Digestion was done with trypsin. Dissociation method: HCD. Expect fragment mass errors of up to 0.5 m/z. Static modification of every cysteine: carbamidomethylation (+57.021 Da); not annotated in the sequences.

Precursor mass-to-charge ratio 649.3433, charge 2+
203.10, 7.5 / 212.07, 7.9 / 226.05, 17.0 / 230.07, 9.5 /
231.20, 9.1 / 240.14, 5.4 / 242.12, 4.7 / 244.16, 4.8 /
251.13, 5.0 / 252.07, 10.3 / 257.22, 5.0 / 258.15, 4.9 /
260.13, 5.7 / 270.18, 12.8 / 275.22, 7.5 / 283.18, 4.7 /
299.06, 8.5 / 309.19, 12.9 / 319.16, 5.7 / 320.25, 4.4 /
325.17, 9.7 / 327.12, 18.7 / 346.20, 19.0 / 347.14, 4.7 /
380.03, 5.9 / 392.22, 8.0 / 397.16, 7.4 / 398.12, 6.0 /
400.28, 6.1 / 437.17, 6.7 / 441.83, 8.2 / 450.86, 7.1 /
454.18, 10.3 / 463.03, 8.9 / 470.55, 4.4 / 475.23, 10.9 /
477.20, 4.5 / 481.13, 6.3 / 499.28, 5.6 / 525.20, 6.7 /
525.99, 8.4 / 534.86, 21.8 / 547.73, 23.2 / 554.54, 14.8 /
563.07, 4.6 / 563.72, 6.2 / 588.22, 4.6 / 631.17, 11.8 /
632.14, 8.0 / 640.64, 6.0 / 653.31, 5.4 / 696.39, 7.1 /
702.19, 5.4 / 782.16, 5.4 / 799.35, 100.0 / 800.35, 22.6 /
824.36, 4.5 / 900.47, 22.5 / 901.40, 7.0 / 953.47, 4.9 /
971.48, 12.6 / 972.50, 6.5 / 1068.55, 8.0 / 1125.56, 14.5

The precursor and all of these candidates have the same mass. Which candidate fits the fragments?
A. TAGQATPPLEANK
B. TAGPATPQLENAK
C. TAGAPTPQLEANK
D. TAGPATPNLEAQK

D
b and y ions with a match: 6 for A, 14 for B, 12 for C and 18 for D.

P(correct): 0.99
Ion assignments:
ion	m/z
y2	275.22
y3	346.20
y4	475.23
y5	588.22
y7	799.35
y7++	400.28
y8	900.47
y8++	450.86
y9	971.48
y10	1068.55
y10++	534.86
y11	1125.56
b3	230.07
b4	327.12
b6	499.28
y2-H2O	257.22
y8-H2O++	441.83
y9-H2O	953.47
y10-H2O++	525.99
b3-H2O	212.07
b4-H2O	309.19
b6-H2O	481.13
a4	299.06
y7 isotope	800.35
y8 isotope	901.40
y9 isotope	972.50